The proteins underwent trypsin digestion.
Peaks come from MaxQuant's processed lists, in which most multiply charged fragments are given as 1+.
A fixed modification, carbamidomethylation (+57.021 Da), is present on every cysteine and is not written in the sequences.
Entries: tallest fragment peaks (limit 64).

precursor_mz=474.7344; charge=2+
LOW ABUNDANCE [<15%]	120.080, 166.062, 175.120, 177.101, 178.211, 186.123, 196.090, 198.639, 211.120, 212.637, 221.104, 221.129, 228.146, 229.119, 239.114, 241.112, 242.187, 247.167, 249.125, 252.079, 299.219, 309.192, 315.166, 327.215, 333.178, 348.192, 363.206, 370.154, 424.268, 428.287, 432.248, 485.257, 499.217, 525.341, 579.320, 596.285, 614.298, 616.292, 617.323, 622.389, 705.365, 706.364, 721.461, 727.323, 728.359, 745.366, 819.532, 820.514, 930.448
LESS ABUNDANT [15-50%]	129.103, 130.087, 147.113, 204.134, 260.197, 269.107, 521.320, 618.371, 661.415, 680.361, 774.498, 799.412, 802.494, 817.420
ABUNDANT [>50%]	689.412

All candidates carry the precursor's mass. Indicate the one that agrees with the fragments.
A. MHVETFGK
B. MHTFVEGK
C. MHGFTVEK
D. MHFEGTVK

Selected: B, MHTFVEGK. Matches (b and y ions) = 5 for A, 10 for B, 4 for C and 4 for D.

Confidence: 99%
Explained peaks: 120.080 [imm. F]; 129.103 [y1-H2O]; 130.087 [y1-NH3]; 147.113 [y1]; 186.123 [y2-H2O]; 204.134 [y2]; 241.112 [a2]; 269.107 [b2]; 315.166 [y3-H2O]; 333.178 [y3]; 348.192 [internal-TFV]; 370.154 [b3]; 432.248 [y4]; 499.217 [b4-H2O]; 579.320 [y5]; 616.292 [b5]; 680.361 [y6]; 727.323 [b6-H2O]; 799.412 [y7-H2O]; 817.420 [y7]